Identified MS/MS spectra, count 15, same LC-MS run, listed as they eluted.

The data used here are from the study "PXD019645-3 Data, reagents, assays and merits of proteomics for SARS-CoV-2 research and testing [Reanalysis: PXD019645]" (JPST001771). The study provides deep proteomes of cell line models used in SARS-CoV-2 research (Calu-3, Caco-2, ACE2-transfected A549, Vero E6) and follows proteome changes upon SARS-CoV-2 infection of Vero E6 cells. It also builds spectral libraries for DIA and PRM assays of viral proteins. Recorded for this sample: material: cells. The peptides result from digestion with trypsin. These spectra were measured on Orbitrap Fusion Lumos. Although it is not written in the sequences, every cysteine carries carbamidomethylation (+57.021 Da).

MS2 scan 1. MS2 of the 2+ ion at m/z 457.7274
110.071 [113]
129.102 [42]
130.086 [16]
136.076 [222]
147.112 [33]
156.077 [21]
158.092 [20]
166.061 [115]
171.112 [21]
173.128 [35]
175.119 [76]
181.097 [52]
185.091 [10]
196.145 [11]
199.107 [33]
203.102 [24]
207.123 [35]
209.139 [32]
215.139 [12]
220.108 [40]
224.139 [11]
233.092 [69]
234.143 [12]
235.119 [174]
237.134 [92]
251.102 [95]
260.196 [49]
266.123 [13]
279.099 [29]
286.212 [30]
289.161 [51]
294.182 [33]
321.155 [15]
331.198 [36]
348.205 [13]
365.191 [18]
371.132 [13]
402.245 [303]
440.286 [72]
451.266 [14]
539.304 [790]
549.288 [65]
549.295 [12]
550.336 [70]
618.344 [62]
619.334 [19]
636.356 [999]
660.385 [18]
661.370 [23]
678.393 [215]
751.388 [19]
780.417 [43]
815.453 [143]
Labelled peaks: {"175.12": "y(1)", "289.16": "y(2)", "402.25": "y(3)", "539.30": "y(4)", "636.36": "y(5)", "751.39": "y(6)", "279.10": "b(2)", "158.09": "y(1)-NH3", "619.33": "y(5)-NH3", "251.10": "a(2)", "207.12": "PH-CO internal", "235.12": "PH internal", "348.21": "PHL internal", "365.19": "HLN internal", "110.07": "imm H", "136.08": "imm Y"}
Best candidate: YDPHLNR (99%)

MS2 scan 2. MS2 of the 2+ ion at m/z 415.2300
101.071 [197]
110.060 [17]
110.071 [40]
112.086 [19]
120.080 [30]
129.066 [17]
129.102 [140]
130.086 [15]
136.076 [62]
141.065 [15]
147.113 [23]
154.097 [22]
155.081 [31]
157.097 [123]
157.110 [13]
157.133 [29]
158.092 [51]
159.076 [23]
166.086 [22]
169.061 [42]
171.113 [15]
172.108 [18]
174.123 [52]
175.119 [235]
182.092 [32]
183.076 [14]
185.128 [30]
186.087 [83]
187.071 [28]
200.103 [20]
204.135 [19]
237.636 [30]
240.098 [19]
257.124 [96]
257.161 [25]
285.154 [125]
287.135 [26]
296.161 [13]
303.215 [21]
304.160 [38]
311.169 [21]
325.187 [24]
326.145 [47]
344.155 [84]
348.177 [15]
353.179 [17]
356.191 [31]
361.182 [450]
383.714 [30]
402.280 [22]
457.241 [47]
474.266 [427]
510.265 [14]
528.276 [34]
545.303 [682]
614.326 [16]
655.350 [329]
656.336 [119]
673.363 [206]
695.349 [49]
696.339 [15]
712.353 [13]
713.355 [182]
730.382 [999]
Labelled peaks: {"175.12": "y(1)", "304.16": "y(2)", "361.18": "y(3)", "474.27": "y(4)", "237.64": "y(4)++", "545.30": "y(5)", "673.36": "y(6)", "730.38": "y(7)", "157.10": "b(2)", "285.15": "b(3)", "356.19": "b(4)", "157.11": "y(1)-H2O", "158.09": "y(1)-NH3", "287.14": "y(2)-NH3", "344.16": "y(3)-NH3", "457.24": "y(4)-NH3", "528.28": "y(5)-NH3", "656.34": "y(6)-NH3", "713.36": "y(7)-NH3", "129.10": "a(2)", "257.16": "a(3)", "157.13": "AL-CO internal", "159.08": "GE-CO internal", "169.06": "GE-H2O internal", "171.11": "LG internal", "172.11": "QA-CO internal", "185.13": "AL internal", "186.09": "GQ internal", "187.07": "GE internal", "200.10": "QA internal", "257.12": "GQA internal", "101.07": "imm Q", "112.09": "imm R-NH3"}
Best candidate: VGQALGER (99%)

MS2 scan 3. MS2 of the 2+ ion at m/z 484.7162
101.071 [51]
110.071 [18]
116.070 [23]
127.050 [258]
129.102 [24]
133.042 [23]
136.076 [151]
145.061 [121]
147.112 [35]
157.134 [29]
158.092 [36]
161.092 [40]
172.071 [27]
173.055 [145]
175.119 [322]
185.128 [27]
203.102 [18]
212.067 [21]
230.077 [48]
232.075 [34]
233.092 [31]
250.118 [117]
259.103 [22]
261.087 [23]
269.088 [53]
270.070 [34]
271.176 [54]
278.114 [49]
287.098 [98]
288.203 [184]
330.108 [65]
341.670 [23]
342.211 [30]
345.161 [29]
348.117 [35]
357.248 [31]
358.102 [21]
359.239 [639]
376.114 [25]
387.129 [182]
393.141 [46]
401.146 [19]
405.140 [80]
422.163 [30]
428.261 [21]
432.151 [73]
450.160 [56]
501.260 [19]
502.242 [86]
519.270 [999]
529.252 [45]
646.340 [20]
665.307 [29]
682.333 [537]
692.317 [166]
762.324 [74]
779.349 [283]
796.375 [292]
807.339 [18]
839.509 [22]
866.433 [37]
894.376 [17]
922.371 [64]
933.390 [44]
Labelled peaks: {"175.12": "y(1)", "288.20": "y(2)", "359.24": "y(3)", "519.27": "y(4)", "682.33": "y(5)", "341.67": "y(5)++", "796.38": "y(6)", "173.06": "b(2)", "287.10": "b(3)", "450.16": "b(4)", "158.09": "y(1)-NH3", "271.18": "y(2)-NH3", "342.21": "y(3)-NH3", "501.26": "y(4)-H2O", "502.24": "y(4)-NH3", "665.31": "y(5)-NH3", "779.35": "y(6)-NH3", "894.38": "y(7)-NH3", "269.09": "b(3)-H2O", "270.07": "b(3)-NH3", "432.15": "b(4)-H2O", "145.06": "a(2)", "259.10": "a(3)", "422.16": "a(4)", "157.13": "AL-CO internal", "185.13": "AL internal", "230.08": "DN internal", "232.08": "CA internal", "250.12": "NY-CO internal", "278.11": "NY internal", "345.16": "CAL internal", "393.14": "DNY internal", "133.04": "imm C(cam)", "136.08": "imm Y"}
Best candidate: GDNYCALR (99%)

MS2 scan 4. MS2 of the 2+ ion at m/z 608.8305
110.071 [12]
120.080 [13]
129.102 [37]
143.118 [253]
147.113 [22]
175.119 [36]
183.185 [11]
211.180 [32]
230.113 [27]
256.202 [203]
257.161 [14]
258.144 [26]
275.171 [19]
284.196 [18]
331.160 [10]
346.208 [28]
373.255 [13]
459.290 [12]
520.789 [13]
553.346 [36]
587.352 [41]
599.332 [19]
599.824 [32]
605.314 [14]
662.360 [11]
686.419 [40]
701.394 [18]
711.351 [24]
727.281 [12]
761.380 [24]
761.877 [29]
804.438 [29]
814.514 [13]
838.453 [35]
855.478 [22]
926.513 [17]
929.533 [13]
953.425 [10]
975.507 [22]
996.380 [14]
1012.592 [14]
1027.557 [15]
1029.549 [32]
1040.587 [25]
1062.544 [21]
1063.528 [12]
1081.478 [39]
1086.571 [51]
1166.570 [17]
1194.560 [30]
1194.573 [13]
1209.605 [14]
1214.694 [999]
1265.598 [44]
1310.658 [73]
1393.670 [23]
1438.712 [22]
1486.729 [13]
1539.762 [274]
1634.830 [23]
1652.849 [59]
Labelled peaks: {"175.12": "y(1)", "373.26": "y(3)", "587.35": "y(5)", "686.42": "y(6)", "814.51": "y(7)", "929.53": "y(8)", "257.16": "y(2)-NH3", "520.79": "y(9)-H2O++", "599.82": "p-H2O++"}
Best candidate: GTEDKVVDVVR (90%)

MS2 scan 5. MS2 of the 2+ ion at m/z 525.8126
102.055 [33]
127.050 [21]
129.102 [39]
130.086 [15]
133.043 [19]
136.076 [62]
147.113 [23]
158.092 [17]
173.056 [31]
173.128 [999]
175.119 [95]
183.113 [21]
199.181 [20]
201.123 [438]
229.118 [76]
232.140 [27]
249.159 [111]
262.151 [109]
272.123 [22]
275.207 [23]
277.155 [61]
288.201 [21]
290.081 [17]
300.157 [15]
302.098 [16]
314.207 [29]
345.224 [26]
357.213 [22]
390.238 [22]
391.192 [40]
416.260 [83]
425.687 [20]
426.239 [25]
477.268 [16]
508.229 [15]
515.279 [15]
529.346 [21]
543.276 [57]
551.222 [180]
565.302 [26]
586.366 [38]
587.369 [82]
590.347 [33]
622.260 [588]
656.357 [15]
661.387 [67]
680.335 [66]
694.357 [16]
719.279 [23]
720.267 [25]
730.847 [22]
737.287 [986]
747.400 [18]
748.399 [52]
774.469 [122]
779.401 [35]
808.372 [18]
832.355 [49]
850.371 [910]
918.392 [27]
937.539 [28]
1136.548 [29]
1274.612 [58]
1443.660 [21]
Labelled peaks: {"147.11": "y(1)", "275.21": "y(2)", "477.27": "y(4)", "590.35": "y(5)", "774.47": "y(7)", "937.54": "y(8)", "277.16": "b(2)", "390.24": "b(3)", "661.39": "b(6)", "129.10": "y(1)-H2O", "130.09": "y(1)-NH3", "249.16": "a(2)", "136.08": "imm Y"}
Best candidate: LYLALSDKK (90%)

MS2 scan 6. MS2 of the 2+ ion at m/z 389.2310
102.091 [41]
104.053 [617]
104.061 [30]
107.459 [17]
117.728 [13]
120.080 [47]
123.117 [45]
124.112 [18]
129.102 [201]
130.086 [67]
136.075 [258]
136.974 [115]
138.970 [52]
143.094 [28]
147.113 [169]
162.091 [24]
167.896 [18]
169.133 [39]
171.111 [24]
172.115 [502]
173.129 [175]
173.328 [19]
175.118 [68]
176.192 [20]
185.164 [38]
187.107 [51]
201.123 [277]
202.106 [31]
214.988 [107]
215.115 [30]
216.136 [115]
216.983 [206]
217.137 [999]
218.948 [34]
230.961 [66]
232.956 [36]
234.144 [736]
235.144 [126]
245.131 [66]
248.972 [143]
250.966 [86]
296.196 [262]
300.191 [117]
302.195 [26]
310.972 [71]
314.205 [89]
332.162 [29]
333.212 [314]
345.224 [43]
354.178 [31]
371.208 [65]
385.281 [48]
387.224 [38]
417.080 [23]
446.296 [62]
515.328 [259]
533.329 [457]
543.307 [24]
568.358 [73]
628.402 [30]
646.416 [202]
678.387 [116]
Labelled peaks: {"147.11": "y(1)", "234.14": "y(2)", "333.21": "y(3)", "446.30": "y(4)", "533.33": "y(5)", "646.42": "y(6)", "245.13": "b(2)", "332.16": "b(3)", "129.10": "y(1)-H2O", "130.09": "y(1)-NH3", "216.14": "y(2)-H2O", "628.40": "y(6)-H2O", "217.14": "a(2)", "173.13": "LS-CO internal", "187.11": "VS internal", "201.12": "LS internal", "296.20": "LSL-H2O internal", "300.19": "SLV internal", "314.21": "LSL internal", "387.22": "SLVS internal", "104.05": "imm M"}
Best candidate: MLSLVSK (99%)

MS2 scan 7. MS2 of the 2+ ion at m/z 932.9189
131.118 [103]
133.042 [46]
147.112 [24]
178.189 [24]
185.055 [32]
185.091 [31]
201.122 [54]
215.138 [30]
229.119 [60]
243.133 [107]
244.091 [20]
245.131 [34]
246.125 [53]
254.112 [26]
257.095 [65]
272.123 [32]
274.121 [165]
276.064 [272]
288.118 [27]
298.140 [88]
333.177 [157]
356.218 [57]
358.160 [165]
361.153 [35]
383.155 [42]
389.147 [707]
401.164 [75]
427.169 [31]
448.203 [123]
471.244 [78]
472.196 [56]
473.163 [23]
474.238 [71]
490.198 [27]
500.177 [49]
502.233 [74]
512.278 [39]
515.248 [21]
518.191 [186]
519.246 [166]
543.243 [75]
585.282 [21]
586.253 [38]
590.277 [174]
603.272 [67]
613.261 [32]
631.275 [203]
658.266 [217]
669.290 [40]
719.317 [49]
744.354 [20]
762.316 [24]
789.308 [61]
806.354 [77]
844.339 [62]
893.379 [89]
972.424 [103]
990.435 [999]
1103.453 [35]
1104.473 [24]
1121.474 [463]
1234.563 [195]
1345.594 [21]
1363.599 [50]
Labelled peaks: {"147.11": "y(1)", "333.18": "y(3)", "448.20": "y(4)", "519.25": "y(5)", "590.28": "y(6)", "719.32": "y(7)", "806.35": "y(8)", "893.38": "y(9)", "990.44": "y(10)", "1121.47": "y(11)", "1234.56": "y(12)", "1363.60": "y(13)", "274.12": "b(2)", "389.15": "b(3)", "502.23": "b(4)", "631.28": "b(5)", "744.35": "b(6)", "972.42": "y(10)-H2O", "1103.45": "y(11)-H2O", "1345.59": "y(13)-H2O", "613.26": "b(5)-H2O", "246.13": "a(2)", "361.15": "a(3)", "474.24": "a(4)", "185.09": "PS internal", "201.12": "DL-CO internal", "215.14": "LE-CO internal", "229.12": "DL internal", "243.13": "LE internal", "244.09": "ADG internal", "245.13": "IM internal", "254.11": "PSS-H2O internal", "272.12": "PSS internal", "276.06": "CD internal", "288.12": "SEA internal", "356.22": "LEI internal", "358.16": "DLE internal", "401.16": "PSSE internal", "471.24": "DLEI internal", "518.19": "CDLE internal", "543.24": "PSSEAA internal", "133.04": "imm C(cam)"}
Best candidate: LCDLEIMPSSEAADGEK (99%)

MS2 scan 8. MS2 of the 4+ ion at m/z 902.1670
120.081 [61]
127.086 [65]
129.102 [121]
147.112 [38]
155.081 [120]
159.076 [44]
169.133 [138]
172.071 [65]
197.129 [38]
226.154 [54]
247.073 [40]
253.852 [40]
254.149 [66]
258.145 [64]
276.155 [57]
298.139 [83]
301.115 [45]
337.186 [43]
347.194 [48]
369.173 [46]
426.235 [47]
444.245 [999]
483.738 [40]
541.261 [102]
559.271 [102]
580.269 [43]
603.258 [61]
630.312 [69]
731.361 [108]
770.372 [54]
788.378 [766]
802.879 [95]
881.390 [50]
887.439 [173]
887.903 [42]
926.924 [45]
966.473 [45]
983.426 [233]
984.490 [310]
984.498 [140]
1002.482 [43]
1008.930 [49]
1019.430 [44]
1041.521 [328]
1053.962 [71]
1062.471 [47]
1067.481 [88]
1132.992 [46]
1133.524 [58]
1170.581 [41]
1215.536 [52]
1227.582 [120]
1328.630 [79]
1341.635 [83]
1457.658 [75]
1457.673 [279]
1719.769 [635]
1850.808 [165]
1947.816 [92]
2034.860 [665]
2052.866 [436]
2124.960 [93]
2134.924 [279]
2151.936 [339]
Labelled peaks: {"147.11": "y(1)", "276.16": "y(2)", "347.19": "y(3)", "444.25": "y(4)", "559.27": "y(5)", "630.31": "y(6)", "731.36": "y(7)", "788.38": "y(8)", "887.44": "y(9)", "984.50": "y(10)", "1041.52": "y(11)", "1227.58": "y(13)", "1341.64": "y(14)", "603.26": "b(5)", "1215.54": "b(10)", "1328.63": "b(11)", "1457.67": "b(12)", "802.88": "b(13)++", "1719.77": "b(14)", "1850.81": "b(15)", "983.43": "b(16)++", "2052.87": "b(17)", "2151.94": "b(18)", "129.10": "y(1)-H2O", "258.15": "y(2)-H2O", "426.24": "y(4)-H2O", "541.26": "y(5)-H2O", "770.37": "y(8)-H2O", "1947.82": "b(16)-H2O", "2034.86": "b(17)-H2O", "2134.92": "b(18)-NH3", "127.09": "GP-CO internal", "155.08": "GP internal", "159.08": "GT internal", "169.13": "PV-CO internal", "172.07": "NG internal", "197.13": "PV internal", "247.07": "DM internal", "254.15": "GPV internal", "298.14": "PAE internal", "301.12": "NGE internal", "120.08": "imm F"}
Best candidate: KSEEEPTREELEFDMDSVINGEGPVGTADPAEK (99%)

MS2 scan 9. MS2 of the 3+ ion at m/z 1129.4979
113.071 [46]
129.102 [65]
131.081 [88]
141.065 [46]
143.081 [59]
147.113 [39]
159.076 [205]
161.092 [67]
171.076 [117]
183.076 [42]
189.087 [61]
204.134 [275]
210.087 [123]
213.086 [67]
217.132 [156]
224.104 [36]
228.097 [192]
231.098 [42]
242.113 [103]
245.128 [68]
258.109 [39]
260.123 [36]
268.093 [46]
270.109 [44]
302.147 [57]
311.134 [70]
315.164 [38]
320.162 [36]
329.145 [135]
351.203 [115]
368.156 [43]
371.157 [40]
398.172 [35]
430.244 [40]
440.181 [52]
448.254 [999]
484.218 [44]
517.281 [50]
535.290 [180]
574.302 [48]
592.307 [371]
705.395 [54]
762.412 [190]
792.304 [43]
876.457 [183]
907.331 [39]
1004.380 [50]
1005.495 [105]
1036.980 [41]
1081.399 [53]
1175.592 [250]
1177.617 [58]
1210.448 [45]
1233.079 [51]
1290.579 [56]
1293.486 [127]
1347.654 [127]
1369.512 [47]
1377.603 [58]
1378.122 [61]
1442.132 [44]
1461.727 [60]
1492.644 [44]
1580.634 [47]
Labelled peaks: {"147.11": "y(1)", "204.13": "y(2)", "351.20": "y(3)", "448.25": "y(4)", "535.29": "y(5)", "592.31": "y(6)", "705.40": "y(7)", "762.41": "y(8)", "876.46": "y(9)", "1005.50": "y(10)", "1175.59": "y(12)", "1347.65": "y(14)", "159.08": "b(2)", "129.10": "y(1)-H2O", "430.24": "y(4)-H2O", "517.28": "y(5)-H2O", "574.30": "y(6)-H2O", "141.07": "b(2)-H2O", "228.10": "b(3)-H2O", "329.15": "b(4)-H2O", "131.08": "a(2)", "161.09": "ST-CO internal", "171.08": "ST-H2O internal", "189.09": "ST internal", "213.09": "DP internal", "217.13": "PF-CO internal", "224.10": "GSP-H2O internal", "231.10": "TE internal", "242.11": "GSP internal", "245.13": "PF internal", "260.12": "TGT internal", "302.15": "PFG internal", "315.16": "GLGS internal", "484.22": "RDPD internal"}
Best candidate: ASSTGTESSDDFEERDPDLGDGLENGLGSPFGK (90%)

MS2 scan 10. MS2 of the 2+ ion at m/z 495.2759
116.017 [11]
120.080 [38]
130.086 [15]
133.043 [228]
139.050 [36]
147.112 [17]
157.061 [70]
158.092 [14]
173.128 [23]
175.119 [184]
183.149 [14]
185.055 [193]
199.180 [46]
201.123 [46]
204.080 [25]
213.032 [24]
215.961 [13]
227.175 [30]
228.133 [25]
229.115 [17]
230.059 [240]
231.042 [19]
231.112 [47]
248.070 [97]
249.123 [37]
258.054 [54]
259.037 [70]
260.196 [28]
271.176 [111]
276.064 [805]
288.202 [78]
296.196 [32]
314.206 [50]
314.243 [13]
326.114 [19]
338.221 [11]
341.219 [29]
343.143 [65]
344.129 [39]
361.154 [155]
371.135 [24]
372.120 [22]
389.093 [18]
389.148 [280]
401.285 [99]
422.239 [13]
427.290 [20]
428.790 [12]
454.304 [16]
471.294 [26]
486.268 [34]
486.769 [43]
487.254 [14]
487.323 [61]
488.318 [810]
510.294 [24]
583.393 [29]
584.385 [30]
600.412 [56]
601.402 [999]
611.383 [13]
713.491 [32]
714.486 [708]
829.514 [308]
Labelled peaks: {"175.12": "y(1)", "288.20": "y(2)", "401.29": "y(3)", "488.32": "y(4)", "601.40": "y(5)", "714.49": "y(6)", "829.51": "y(7)", "276.06": "b(2)", "389.15": "b(3)", "158.09": "y(1)-NH3", "271.18": "y(2)-NH3", "471.29": "y(4)-NH3", "583.39": "y(5)-H2O", "258.05": "b(2)-H2O", "371.14": "b(3)-H2O", "133.04": "a(1)", "248.07": "a(2)", "361.15": "a(3)", "486.27": "p-H2O++", "173.13": "LS-CO internal", "199.18": "IL-CO internal", "201.12": "LS internal", "227.18": "IL internal", "296.20": "ILS-H2O internal", "314.21": "ILS internal", "427.29": "ILSI internal"}
Best candidate: CDILSILR (99%)

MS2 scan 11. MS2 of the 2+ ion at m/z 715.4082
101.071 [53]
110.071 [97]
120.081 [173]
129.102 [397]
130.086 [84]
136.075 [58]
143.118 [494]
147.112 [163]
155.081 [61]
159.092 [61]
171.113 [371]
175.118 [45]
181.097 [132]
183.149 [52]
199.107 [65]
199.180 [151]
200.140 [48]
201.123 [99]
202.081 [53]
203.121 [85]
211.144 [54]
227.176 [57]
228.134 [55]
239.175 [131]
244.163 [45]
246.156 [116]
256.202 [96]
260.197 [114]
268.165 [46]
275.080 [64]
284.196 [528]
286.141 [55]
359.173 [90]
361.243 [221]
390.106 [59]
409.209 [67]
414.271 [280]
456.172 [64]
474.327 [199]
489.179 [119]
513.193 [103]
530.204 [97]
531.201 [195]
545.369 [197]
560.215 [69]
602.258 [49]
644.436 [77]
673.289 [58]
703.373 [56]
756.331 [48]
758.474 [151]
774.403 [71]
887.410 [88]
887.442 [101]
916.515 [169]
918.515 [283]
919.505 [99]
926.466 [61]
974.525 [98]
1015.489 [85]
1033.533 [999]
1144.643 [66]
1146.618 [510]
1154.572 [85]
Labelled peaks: {"147.11": "y(1)", "260.20": "y(2)", "361.24": "y(3)", "474.33": "y(4)", "545.37": "y(5)", "644.44": "y(6)", "758.47": "y(7)", "918.52": "y(8)", "1033.53": "y(9)", "1146.62": "y(10)", "171.11": "b(2)", "284.20": "b(3)", "129.10": "y(1)-H2O", "130.09": "y(1)-NH3", "143.12": "a(2)", "256.20": "a(3)", "199.18": "LL-CO internal", "227.18": "LL internal", "275.08": "CN internal", "390.11": "DCN internal", "489.18": "DCNV internal"}
Best candidate: GLLLDCNVALTLK (99%)

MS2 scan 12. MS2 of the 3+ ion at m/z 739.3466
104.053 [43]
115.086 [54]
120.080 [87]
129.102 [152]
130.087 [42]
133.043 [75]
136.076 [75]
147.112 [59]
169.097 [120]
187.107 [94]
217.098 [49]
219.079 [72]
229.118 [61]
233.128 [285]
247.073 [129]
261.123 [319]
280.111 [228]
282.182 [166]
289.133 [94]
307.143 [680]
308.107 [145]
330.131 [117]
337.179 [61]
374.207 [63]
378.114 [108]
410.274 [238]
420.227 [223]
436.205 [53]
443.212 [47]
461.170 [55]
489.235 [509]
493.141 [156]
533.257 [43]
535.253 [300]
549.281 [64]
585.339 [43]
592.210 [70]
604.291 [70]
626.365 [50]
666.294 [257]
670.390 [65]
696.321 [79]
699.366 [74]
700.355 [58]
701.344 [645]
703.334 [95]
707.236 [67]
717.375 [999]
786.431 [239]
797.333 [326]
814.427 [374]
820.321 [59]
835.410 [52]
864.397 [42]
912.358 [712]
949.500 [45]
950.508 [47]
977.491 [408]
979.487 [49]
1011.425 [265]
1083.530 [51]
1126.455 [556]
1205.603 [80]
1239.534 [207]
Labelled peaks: {"147.11": "y(1)", "307.14": "y(2)", "420.23": "y(3)", "535.25": "y(4)", "666.29": "y(5)", "797.33": "y(6)", "912.36": "y(7)", "1011.43": "y(8)", "1126.46": "y(9)", "1239.53": "y(10)", "308.11": "b(2)", "436.21": "b(3)", "533.26": "b(4)", "604.29": "b(5)", "717.38": "b(6)", "814.43": "b(7)", "977.49": "b(8)", "1205.60": "b(10)", "129.10": "y(1)-H2O", "130.09": "y(1)-NH3", "289.13": "y(2)-H2O", "699.37": "b(6)-H2O", "700.36": "b(6)-NH3", "701.34": "b(12)-H2O++", "133.04": "a(1)", "280.11": "a(2)", "786.43": "a(7)", "949.50": "a(8)", "169.10": "PA internal", "219.08": "DM-CO internal", "229.12": "LD internal", "233.13": "PY-CO internal", "247.07": "DM internal", "261.12": "PY internal", "282.18": "PAL internal", "330.13": "DVD internal", "374.21": "LPY internal", "378.11": "DMM internal", "410.27": "KPAL internal", "443.21": "LDVD internal", "461.17": "DVDM internal", "489.24": "PYLD internal", "493.14": "DMMD internal", "703.33": "PYLDVD internal", "104.05": "imm M", "120.08": "imm F", "136.08": "imm Y", "950.51": "a(8) M+1"}
Best candidate: CFKPALPYLDVDMMDICK (99%)

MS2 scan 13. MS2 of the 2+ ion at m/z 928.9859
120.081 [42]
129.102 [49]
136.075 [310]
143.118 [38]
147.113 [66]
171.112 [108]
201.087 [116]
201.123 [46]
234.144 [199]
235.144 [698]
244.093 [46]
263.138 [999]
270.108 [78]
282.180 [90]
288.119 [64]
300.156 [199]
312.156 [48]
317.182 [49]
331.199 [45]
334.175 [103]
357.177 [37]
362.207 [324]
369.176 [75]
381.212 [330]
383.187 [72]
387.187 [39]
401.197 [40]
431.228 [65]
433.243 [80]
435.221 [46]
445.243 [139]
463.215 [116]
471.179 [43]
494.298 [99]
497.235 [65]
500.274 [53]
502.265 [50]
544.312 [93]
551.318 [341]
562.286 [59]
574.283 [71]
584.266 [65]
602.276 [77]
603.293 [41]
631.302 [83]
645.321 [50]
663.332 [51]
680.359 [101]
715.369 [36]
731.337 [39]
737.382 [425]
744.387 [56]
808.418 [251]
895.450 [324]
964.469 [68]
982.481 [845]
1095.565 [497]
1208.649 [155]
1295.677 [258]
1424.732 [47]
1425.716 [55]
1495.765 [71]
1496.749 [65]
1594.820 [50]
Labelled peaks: {"147.11": "y(1)", "234.14": "y(2)", "381.21": "y(3)", "494.30": "y(4)", "551.32": "y(5)", "680.36": "y(6)", "737.38": "y(7)", "808.42": "y(8)", "895.45": "y(9)", "982.48": "y(10)", "1095.57": "y(11)", "1208.65": "y(12)", "1295.68": "y(13)", "1424.73": "y(14)", "1495.77": "y(15)", "1594.82": "y(16)", "263.14": "b(2)", "362.21": "b(3)", "433.24": "b(4)", "562.29": "b(5)", "129.10": "y(1)-H2O", "663.33": "y(6)-NH3", "964.47": "y(10)-H2O", "631.30": "b(6)-H2O", "744.39": "b(7)-H2O", "235.14": "a(2)", "143.12": "VA-CO internal", "171.11": "VA internal", "201.09": "AE internal", "201.12": "SL internal", "244.09": "GEG internal", "270.11": "AES-H2O internal", "288.12": "AES internal", "300.16": "VAE internal", "334.18": "YVA internal", "357.18": "GEGL internal", "387.19": "VAES internal", "463.22": "YVAE internal", "120.08": "imm F", "136.08": "imm Y"}
Best candidate: VYVAESLISSAGEGLFSK (99%)

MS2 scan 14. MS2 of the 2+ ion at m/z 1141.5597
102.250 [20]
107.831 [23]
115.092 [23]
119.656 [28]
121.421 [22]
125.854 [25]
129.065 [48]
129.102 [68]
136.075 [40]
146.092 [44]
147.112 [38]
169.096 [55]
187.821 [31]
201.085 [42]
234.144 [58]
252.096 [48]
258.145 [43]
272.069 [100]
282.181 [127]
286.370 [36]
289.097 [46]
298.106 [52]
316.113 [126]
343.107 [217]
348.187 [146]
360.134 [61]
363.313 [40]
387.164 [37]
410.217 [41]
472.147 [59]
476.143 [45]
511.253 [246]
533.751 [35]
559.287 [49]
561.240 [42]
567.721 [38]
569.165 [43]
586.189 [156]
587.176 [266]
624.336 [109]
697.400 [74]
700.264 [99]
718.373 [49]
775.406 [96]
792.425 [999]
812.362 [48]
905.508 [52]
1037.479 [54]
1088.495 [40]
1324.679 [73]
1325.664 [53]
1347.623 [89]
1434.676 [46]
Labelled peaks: {"147.11": "y(1)", "234.14": "y(2)", "348.19": "y(3)", "511.25": "y(4)", "624.34": "y(5)", "792.43": "y(7)", "905.51": "y(8)", "1324.68": "y(12)", "289.10": "b(2)", "360.13": "b(3)", "129.10": "y(1)-H2O", "775.41": "y(7)-NH3", "718.37": "y(13)-NH3++", "272.07": "b(2)-NH3", "343.11": "b(3)-NH3", "472.15": "b(4)-NH3", "586.19": "b(5)-H2O", "587.18": "b(5)-NH3", "700.26": "b(6)-NH3", "812.36": "b(7)-H2O", "169.10": "PA internal", "201.09": "AE internal", "282.18": "IPA internal", "298.11": "AED-H2O internal", "316.11": "AED internal", "476.14": "CAED internal", "559.29": "PALYN internal", "136.08": "imm Y"}
Best candidate: QCAEDLLQFSANIPALYNSK (99%)

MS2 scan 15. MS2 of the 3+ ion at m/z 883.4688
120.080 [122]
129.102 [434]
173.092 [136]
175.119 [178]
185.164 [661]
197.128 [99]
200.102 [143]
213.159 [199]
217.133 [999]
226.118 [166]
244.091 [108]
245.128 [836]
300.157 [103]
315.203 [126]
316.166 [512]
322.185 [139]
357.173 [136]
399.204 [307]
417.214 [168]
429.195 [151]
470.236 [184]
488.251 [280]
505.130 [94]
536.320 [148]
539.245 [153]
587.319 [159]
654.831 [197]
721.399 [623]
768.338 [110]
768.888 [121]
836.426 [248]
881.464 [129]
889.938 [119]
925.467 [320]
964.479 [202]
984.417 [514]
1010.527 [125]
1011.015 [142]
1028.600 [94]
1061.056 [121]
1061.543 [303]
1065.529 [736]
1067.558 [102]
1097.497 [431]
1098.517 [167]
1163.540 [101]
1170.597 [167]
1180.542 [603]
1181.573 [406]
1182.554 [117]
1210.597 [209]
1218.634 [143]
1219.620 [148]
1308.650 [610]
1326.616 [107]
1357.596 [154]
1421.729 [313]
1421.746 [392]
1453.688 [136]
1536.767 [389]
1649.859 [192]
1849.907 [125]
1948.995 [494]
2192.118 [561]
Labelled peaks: {"175.12": "y(1)", "322.19": "y(2)", "536.32": "y(4)", "721.40": "y(6)", "836.43": "y(7)", "964.48": "y(8)", "1065.53": "y(9)", "1180.54": "y(10)", "1308.65": "y(11)", "654.83": "y(11)++", "1421.75": "y(12)", "1536.77": "y(13)", "768.89": "y(13)++", "1649.86": "y(14)", "889.94": "y(15)++", "1849.91": "y(16)", "925.47": "y(16)++", "1949.00": "y(17)", "1010.53": "y(18)++", "1061.06": "y(19)++", "2192.12": "y(20)", "1218.63": "y(22)++", "213.16": "b(2)", "1163.54": "y(10)-NH3", "185.16": "a(2)", "173.09": "AT internal", "197.13": "VP internal", "217.13": "PF-CO internal", "244.09": "QD internal", "245.13": "PF internal", "300.16": "VAE internal", "316.17": "PFA internal", "417.21": "PFAT internal", "429.20": "AELD internal", "488.25": "PFATA internal", "587.32": "PFATAV internal", "120.08": "imm F"}
Best candidate: LVPFATAVAELDLKDTQDANTIFR (99%)